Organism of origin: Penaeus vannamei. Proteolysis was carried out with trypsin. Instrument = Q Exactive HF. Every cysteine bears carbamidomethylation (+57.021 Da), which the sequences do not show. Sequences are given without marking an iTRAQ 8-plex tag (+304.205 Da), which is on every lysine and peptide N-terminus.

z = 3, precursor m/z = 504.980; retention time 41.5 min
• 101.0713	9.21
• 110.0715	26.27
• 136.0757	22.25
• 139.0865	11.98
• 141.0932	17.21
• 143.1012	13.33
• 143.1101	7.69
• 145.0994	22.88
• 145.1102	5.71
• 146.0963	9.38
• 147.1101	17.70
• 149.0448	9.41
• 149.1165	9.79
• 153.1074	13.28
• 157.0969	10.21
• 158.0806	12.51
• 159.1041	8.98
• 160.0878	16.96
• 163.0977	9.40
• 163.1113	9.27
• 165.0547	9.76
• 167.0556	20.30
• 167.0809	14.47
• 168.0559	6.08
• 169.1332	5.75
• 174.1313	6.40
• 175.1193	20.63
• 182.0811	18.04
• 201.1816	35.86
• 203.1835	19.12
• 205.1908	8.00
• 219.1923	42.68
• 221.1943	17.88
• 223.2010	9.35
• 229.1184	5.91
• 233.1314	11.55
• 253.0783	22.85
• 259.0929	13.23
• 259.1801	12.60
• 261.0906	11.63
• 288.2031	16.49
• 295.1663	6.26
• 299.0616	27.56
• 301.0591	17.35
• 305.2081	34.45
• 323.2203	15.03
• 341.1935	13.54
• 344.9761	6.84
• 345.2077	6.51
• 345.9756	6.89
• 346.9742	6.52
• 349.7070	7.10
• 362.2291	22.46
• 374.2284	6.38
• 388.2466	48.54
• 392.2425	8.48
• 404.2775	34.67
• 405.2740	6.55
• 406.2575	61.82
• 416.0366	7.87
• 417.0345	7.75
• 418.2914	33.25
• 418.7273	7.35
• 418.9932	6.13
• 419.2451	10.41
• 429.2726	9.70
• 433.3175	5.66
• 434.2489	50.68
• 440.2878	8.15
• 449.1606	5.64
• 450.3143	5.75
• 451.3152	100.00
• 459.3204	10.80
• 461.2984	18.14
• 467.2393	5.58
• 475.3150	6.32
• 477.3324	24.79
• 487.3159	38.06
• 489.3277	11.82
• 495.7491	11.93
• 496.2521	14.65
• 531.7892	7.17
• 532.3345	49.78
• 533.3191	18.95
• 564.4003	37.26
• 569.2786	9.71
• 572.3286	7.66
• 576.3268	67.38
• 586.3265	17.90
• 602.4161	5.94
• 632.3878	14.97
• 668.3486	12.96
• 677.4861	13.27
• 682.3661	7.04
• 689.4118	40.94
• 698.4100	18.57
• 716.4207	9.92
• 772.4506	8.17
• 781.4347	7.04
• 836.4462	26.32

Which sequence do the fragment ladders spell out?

The precursor is at m/z 504.980, its charge is 3+, and its neutral mass is 1511.918 Da.

y series | from C-terminus | start H2O + H+ (19.018):
y1 451.3152: +432.2974 = K(+304.21)
y2 564.4003: +113.0851 = L/I
y3 677.4861: +113.0858 = L/I
Remaining mass between the last y ion and MH+: 835.44 = a gap of unknown composition

b series | from N-terminus | start H+ (1.007):
b1 404.2775: +403.2702 = V with the terminal +304.21
b2 461.2984: +57.0209 = G
b3 576.3268: +115.0284 = D
b4 689.4118: +113.0850 = L/I
b5 836.4462: +147.0344 = M(+15.99)
Subtract the last b ion from the whole peptide (MH+, less water): 658.47 = a gap of unknown composition

The match is VGDIM[Oxidation]IIK (calculated mass 1511.921 Da). The steps do not tell L from I, so the letters chosen there are not shown by the ladders.

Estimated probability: 99%
Ion assignments:
ion	m/z
b1	404.2775
y1	451.3152
b2	461.2984
y2	564.4003
b3	576.3268
y3	677.4861
b4	689.4118
b5-CH4SO	772.4506
b5	836.4462